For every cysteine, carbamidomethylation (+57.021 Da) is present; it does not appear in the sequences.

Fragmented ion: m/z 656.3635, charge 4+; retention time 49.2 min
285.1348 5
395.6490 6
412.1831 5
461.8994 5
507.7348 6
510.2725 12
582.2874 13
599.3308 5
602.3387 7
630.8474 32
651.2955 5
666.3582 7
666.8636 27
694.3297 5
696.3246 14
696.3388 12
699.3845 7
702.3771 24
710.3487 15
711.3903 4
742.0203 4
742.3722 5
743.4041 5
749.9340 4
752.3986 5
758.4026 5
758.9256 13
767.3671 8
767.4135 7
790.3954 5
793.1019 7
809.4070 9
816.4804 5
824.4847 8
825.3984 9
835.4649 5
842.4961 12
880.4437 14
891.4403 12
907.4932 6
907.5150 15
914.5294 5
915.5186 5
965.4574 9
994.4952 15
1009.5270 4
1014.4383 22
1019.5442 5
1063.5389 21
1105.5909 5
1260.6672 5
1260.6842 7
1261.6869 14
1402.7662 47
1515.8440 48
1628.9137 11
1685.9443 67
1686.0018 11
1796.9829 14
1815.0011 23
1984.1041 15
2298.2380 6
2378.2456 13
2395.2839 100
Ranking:
  VQPADQGLQGLIAAGLAKTEADEAKK (99%)
Modifications: none; Share of listed intensity explained: 60%; Bond coverage: 15 of 25; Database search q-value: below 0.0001; Observed mass: 2621.425 Da; Order not shown by the fragments: V1-Q2, A4-Q6, L16-A17, E20-K26
Matched peaks: 790.3954 (y7); 891.4403 (y8); 1019.5442 (y9); 510.2725 (y9²⁺); 602.3387 (y11²⁺); 1260.6842 (y12); 630.8474 (y12²⁺); 666.3582 (y13²⁺); 1402.7662 (y14); 1515.8440 (y15); 1628.9137 (y16); 1685.9443 (y17); 907.5150 (y18²⁺); 1984.1041 (y20); 2298.2380 (y23); 2395.2839 (y24); 696.3246 (b7); 809.4070 (b8); 994.4952 (b10); 1796.9829 (y18-NH3); 1105.5909 (y22-NH3²⁺); 2378.2456 (y24-NH3); 1815.0011 (b19-H2O); 412.1831 (QPAD internal); 582.2874 (PADQGL internal)

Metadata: The sample was taken from Chryseobacterium nematophagum. Recorded for this sample: material: culture supernatant (secreted proteins); genotype: wild type; time: overnight culture; extract: TCA precipitation. Digested with trypsin. MS used: timsTOF HT.